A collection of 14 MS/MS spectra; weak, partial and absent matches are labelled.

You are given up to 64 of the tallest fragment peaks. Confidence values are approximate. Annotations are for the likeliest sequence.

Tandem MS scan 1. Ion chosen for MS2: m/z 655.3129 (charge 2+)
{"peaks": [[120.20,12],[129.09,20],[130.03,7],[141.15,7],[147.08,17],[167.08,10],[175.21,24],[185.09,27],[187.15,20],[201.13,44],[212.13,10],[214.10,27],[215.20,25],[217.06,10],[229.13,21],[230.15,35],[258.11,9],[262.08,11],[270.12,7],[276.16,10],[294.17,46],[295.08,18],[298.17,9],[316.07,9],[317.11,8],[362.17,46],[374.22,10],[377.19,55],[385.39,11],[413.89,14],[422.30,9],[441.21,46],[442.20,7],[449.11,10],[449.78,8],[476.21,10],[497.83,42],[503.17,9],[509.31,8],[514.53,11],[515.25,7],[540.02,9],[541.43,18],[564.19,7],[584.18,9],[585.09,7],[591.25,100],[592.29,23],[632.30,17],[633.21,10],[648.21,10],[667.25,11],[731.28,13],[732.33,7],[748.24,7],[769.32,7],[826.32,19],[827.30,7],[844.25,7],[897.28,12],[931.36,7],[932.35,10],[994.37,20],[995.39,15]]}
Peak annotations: 175.21 [y1]; 515.25 [y4]; 377.19 [y6++]; 441.21 [y8++]; 591.25 [y11++]
Matches:
1) EIADAGS(ph)ALLNR (0.55)
2) KEENTPTSQM(ox)K with an M+1 precursor (0.20)
Neutral mass: 1308.611 Da

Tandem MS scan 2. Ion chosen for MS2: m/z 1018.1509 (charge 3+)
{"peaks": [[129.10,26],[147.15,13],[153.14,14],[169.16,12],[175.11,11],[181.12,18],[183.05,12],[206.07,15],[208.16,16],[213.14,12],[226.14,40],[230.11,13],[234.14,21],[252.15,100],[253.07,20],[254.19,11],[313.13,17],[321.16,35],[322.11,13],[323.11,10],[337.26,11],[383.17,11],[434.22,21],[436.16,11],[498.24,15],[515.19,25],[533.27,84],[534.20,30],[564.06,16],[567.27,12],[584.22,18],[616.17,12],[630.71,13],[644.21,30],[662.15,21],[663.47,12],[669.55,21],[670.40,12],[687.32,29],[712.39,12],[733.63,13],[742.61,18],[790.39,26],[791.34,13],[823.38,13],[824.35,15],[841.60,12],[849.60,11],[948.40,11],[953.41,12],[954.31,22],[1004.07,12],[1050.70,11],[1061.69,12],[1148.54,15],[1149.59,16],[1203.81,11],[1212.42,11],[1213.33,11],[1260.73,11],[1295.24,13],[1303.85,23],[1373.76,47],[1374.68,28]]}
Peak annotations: 147.15 [y1]; 234.14 [y2]; 321.16 [y3]; 436.16 [y4]; 533.27 [y5]; 790.39 [y7]; 1061.69 [y10]; 1148.54 [y11]; 1373.76 [y13]; 687.32 [y13++]; 733.63 [y20+++]; 1212.42 [y22++]; 712.39 [b12++]; 953.41 [b16++]; 1260.73 [b22++]; 129.10 [y1-H2O]; 181.12 [b2-H3PO4]; 252.15 [b3-H3PO4]; 663.47 [b12-H3PO4++]; 662.15 [y6 or b11++]; 534.20 [y5 isotope]; 1374.68 [y13 isotope]
Matches:
1) T(ph)PALS(ph)PQRPLTTQQPQSGTLKEPDSSK (0.85)
Mods: phosphorylation on T1 and phosphorylation on S5 | Chemical formula: C123H208N36O50P2 | Monoisotopic mass: 3051.4315 Da | Bonds covered: 12 of 26 | Protein's organism: Mus musculus | Neutral mass: 3051.431 Da

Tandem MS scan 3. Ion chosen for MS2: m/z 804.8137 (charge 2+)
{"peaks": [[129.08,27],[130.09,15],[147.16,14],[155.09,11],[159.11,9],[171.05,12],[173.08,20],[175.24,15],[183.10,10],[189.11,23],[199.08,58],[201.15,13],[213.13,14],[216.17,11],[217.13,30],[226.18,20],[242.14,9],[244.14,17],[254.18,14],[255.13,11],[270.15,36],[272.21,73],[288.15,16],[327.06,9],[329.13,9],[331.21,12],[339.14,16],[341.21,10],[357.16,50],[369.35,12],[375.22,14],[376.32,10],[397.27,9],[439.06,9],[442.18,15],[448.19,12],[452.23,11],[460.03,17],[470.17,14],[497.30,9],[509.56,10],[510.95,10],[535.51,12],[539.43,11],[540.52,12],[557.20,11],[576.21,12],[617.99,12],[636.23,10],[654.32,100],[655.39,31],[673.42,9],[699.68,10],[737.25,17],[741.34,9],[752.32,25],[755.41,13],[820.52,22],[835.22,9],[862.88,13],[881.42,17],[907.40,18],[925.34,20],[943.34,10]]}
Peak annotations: 175.24 [y1]; 272.21 [y2]; 752.32 [y6]; 617.99 [y10++]; 217.13 [b2]; 288.15 [b3]; 375.22 [b4]; 254.18 [y2-H2O]; 341.21 [y3-H3PO4]; 654.32 [y6-H3PO4]; 755.41 [y7-H3PO4]; 199.08 [b2-H2O]; 270.15 [b3-H2O]; 357.16 [b4-H2O]; 189.11 [a2]; 470.17 [b5-H2O or y4-H3PO4]
Matches:
1) DTASLS(ph)TTPSES(ph)PR (0.60)
2) DTASLST(ph)TPSES(ph)PR (0.15)
3) DTAS(ph)LSTTPSES(ph)PR (0.10)
4) DTASLSTT(ph)PSES(ph)PR (0.10)
Protein's organism: Mus musculus | Neutral mass: 1607.613 Da

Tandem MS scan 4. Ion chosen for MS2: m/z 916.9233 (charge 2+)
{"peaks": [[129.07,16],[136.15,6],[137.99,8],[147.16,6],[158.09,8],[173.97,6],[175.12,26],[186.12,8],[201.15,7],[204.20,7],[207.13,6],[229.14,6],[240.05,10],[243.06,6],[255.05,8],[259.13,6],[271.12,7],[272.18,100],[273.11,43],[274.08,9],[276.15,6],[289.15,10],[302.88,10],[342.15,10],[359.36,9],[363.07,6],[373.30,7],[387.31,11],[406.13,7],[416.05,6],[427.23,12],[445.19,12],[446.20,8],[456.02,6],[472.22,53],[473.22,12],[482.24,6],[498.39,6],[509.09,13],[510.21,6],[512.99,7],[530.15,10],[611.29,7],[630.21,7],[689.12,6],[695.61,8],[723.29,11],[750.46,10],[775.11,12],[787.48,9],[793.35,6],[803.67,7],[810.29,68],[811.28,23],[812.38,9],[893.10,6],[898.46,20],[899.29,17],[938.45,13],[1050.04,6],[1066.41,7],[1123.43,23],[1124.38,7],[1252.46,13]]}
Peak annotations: no ion series assigned
Matches: no peptide assigned
Neutral mass: 1831.832 Da

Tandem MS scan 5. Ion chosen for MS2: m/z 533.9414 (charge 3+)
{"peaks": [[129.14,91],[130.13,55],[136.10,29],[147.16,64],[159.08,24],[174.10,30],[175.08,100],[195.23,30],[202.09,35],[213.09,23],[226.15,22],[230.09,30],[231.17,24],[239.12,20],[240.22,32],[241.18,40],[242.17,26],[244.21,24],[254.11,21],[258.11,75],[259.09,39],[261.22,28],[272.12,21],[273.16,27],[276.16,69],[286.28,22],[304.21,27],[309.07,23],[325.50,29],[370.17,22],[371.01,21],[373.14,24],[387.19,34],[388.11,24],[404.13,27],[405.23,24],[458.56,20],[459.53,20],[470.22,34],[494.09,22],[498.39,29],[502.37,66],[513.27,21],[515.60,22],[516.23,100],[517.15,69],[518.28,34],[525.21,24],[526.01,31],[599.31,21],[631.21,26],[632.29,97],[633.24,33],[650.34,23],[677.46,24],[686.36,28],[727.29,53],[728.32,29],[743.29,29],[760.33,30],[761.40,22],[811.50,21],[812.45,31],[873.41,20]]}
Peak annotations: 147.16 [y1]; 159.08 [y3++]; 404.13 [y4]; 760.33 [y7]; 258.11 [b2]; 213.09 [b3++]; 727.29 [b13++]; 230.09 [a2]
Matches:
1) KES(ph)LSSQRSISGIK (0.35)
2) KESLS(ph)SQRSISGIK (0.20)
3) KESLSSQRS(ph)ISGIK (0.20)
4) KESLSS(ph)QRSISGIK (0.15)
Neutral mass: 1598.802 Da

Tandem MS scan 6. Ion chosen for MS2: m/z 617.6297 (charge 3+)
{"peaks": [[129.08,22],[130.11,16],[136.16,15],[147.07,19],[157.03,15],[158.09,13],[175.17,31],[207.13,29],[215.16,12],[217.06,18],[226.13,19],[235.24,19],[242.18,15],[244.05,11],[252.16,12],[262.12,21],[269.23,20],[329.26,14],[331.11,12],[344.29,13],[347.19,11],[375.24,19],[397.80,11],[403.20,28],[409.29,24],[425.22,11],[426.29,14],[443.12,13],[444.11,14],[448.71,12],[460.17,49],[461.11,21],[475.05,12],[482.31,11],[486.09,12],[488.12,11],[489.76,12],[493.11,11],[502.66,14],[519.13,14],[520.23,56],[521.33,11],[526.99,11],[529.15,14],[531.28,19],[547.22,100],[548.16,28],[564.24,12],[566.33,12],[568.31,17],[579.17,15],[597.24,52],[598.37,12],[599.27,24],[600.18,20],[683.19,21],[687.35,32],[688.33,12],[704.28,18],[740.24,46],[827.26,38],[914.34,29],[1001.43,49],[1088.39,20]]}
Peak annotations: no ion series assigned
Matches: no reliable match
Neutral mass: 1849.867 Da

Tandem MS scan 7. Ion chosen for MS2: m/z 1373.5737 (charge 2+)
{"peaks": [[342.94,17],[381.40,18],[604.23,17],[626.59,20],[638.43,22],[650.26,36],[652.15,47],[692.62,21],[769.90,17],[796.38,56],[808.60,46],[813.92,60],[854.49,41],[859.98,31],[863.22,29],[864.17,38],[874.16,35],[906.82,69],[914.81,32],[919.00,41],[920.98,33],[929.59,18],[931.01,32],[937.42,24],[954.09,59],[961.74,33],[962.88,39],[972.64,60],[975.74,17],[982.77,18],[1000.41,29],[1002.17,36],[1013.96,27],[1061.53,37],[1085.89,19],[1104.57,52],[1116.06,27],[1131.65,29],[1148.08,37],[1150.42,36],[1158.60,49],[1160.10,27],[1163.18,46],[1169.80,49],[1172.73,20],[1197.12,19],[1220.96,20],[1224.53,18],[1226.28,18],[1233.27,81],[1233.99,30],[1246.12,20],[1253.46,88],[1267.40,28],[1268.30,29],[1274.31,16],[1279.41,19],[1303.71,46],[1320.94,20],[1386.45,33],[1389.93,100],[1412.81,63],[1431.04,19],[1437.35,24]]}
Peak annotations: no ion series assigned
Matches: no confident match
Neutral mass: 2745.133 Da

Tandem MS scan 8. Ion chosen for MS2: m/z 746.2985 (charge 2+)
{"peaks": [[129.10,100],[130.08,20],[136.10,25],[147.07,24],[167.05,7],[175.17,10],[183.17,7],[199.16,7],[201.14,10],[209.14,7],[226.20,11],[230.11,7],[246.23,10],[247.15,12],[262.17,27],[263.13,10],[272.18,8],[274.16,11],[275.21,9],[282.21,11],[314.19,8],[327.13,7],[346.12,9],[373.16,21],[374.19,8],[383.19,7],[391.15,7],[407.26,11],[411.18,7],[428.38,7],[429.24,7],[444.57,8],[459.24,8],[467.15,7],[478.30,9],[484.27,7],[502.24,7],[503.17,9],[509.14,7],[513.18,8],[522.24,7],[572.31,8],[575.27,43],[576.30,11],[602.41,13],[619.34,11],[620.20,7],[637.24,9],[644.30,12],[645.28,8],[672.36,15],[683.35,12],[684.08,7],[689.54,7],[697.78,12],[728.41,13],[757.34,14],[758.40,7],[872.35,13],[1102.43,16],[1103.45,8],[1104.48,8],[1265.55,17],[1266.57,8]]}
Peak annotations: 147.07 [y1]; 262.17 [y2]; 391.15 [y3]; 478.30 [y4]; 575.27 [y5]; 428.38 [y7++]; 407.26 [b3]; 522.24 [b4]; 637.24 [b5]; 129.10 [y1-H2O]; 373.16 [y3-H2O]; 644.30 [y6-H3PO4]; 757.34 [y7-H3PO4]; 872.35 [y8-H3PO4]; 1102.43 [y10-H3PO4]; 1265.55 [y11-H3PO4]; 274.16 [b2-H2O]; 619.34 [b5-H2O]; 502.24 [b9-H3PO4++]; 697.78 [p-H3PO4++]; 136.10 [imm. Y]; 576.30 [y5 isotope]; 758.40 [y7-H3PO4 isotope]; 1103.45 [y10-H3PO4 isotope]; 1266.57 [y11-H3PO4 isotope]
Matches:
1) KYDDDIS(ph)PSEDK (0.99)
Mods: phosphorylation on S7 | Chemical formula: C59H91N14O29P | Monoisotopic mass: 1490.5814 Da | Bonds covered: 8 of 11 | Protein's organism: Mus musculus | Neutral mass: 1490.582 Da

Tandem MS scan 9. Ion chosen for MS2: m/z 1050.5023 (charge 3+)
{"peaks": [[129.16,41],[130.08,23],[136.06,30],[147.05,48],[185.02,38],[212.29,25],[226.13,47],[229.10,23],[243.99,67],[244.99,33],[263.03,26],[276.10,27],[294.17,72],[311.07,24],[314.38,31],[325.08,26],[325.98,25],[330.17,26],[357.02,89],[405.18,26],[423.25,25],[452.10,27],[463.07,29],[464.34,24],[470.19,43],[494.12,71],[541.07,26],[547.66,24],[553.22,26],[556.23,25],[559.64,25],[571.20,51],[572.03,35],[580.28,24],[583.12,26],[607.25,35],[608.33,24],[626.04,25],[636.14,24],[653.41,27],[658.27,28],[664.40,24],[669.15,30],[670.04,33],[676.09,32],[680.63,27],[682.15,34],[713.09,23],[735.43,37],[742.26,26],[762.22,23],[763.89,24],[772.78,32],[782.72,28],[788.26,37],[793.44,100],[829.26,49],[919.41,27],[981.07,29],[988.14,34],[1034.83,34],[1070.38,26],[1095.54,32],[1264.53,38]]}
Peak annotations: no ion series assigned
Matches: not identified
Neutral mass: 3148.485 Da

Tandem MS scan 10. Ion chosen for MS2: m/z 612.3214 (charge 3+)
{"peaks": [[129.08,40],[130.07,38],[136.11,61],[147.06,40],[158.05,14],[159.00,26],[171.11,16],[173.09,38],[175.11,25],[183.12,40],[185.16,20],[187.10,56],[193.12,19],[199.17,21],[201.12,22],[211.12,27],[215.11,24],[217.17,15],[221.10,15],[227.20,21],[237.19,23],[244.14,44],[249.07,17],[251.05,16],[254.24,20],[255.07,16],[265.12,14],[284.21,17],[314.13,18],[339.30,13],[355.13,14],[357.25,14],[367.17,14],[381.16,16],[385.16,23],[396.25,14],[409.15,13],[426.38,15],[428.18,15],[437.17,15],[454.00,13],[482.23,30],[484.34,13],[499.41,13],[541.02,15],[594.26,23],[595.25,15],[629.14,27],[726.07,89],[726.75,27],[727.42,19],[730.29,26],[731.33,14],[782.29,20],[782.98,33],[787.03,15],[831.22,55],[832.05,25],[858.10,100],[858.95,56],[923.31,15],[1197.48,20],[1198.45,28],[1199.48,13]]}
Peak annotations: 147.06 [y1]; 314.13 [y2]; 385.16 [y3]; 193.12 [y3++]; 187.10 [b3++]; 251.05 [b4++]; 357.25 [b6++]; 129.08 [y1-H2O]; 367.17 [y3-H2O]; 355.13 [b3-H2O]; 484.34 [b4-NH3]; 426.38 [b8-H2O++]
Matches:
1) KMLQLVGVTAM(ox)FIAS(ph)K with an M+2 precursor (0.40)
2) KMLQLVGVT(ph)AM(ox)FIASK with an M+2 precursor (0.25)
Neutral mass: 1833.942 Da (M+2 peak)

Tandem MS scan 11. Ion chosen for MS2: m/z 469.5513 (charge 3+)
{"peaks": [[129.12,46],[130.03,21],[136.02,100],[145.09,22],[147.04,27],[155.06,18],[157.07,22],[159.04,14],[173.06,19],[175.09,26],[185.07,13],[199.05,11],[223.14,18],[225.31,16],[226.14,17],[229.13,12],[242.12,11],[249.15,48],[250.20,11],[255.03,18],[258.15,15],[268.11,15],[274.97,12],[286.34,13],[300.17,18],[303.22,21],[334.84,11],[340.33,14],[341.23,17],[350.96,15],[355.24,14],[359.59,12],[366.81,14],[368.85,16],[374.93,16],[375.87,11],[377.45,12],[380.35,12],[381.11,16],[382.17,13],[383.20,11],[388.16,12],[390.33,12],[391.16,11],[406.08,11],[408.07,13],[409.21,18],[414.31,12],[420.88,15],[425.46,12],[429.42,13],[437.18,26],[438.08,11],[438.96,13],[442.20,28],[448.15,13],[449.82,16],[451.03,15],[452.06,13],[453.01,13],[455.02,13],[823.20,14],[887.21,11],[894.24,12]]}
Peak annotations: 147.04 [y1]; 303.22 [y2]; 449.82 [y9++]; 258.15 [b2]; 355.24 [b3]; 129.12 [y1-H2O]; 437.18 [p-H3PO4+++]
Matches:
1) KEPPGS(ph)GGDGAARK (0.50)
Neutral mass: 1405.632 Da

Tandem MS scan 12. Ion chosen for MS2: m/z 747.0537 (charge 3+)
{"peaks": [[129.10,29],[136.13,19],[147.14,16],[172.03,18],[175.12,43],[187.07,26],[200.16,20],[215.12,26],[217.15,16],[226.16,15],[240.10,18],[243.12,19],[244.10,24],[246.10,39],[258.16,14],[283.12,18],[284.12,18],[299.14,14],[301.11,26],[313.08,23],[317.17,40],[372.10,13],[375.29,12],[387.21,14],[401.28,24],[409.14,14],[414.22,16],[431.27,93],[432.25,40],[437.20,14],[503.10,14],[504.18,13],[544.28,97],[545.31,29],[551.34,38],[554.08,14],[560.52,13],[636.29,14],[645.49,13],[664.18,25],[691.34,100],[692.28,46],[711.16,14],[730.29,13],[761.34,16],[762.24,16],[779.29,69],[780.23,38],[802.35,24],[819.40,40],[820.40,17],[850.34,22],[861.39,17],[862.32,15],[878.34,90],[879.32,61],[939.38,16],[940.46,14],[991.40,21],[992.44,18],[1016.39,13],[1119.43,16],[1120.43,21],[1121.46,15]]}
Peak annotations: no ion series assigned
Matches: unassigned
Neutral mass: 2238.139 Da

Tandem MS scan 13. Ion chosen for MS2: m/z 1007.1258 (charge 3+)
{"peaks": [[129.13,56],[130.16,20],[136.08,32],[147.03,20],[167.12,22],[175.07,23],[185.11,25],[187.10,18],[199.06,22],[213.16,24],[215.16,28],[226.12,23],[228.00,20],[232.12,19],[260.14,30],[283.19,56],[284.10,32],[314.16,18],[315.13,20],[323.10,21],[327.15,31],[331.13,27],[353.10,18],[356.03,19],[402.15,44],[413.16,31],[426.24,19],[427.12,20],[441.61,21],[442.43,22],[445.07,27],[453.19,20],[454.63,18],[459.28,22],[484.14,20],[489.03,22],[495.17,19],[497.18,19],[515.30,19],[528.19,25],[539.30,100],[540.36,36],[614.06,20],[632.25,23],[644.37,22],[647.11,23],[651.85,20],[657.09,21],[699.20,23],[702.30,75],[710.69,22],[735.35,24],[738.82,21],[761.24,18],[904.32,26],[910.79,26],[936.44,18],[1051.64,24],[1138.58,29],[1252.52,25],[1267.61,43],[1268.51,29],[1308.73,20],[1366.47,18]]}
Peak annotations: no ion series assigned
Matches: no peptide assigned
Neutral mass: 3018.356 Da

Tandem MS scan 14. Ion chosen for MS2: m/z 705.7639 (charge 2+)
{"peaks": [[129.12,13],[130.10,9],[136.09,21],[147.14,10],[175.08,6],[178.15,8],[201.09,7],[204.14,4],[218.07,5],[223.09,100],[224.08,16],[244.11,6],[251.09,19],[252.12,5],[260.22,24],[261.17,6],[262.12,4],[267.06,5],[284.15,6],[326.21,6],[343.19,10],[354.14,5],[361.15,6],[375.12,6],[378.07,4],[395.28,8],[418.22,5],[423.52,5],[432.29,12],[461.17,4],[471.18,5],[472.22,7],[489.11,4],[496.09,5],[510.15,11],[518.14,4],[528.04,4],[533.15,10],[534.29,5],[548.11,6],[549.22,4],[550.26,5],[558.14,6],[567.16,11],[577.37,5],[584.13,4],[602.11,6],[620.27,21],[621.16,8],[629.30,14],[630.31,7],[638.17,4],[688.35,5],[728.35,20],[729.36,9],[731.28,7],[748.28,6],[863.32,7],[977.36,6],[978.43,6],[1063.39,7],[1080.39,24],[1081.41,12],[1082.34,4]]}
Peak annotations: 147.14 [y1]; 260.22 [y2]; 375.12 [y3]; 432.29 [y4]; 533.15 [y5]; 620.27 [y6]; 748.28 [y7]; 863.32 [y8]; 977.36 [y9]; 1080.39 [y10]; 548.11 [b4]; 129.12 [y1-H2O]; 731.28 [y7-NH3]; 1063.39 [y10-NH3]; 136.09 [imm. Y]; 621.16 [y6 isotope]; 1081.41 [y10 isotope]
Matches:
1) S(ph)YCNDQSTGDIK (0.55)
2) SY(ph)CNDQSTGDIK (0.35)
Protein's organism: Mus musculus | Neutral mass: 1409.513 Da

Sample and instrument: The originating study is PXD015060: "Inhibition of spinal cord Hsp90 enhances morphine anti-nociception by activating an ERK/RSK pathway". The sample is from Mus musculus. For these measurements the instrument was Orbitrap Fusion Lumos. MS2 resolution: low (0.5 m/z tolerance).